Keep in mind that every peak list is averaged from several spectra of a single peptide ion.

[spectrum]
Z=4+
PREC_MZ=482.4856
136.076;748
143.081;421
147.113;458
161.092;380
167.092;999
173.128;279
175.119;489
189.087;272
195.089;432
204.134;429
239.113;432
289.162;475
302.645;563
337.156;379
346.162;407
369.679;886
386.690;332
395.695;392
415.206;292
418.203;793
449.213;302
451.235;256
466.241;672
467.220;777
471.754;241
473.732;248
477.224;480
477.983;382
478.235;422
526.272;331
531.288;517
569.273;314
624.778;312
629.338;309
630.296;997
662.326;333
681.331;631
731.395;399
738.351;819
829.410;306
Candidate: HTVEHSVYVHPDH[Carbamidomethyl]QGK
Estimated probability: 95%
Could also be: none found
Modifications: carbamidomethylation on H13; Matched intensity: 49%; From protein: L-amino acid N-acyltransferase MnaT (mnaT, P76112); Location: 79-94; Protein's organism: Escherichia coli
Peak labels: 147.113 y1, 204.134 y2, 526.272 y4, 738.351 y6, 369.679 y6 2+, 569.273 y9 2+, 662.326 y11 2+, 239.113 b2, 467.220 b4, 302.645 b5 2+, 346.162 b6 2+, 395.695 b7 2+, 477.224 b8 2+, 449.213 b4-H2O, 337.156 b6-H2O 2+, 386.690 b7-H2O 2+, 477.983 p-H2O 4+, 136.076 imm Y, 478.235 p-H2O 4+ iso1

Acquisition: The sample comes from Escherichia coli. Method used for fragmentation: HCD.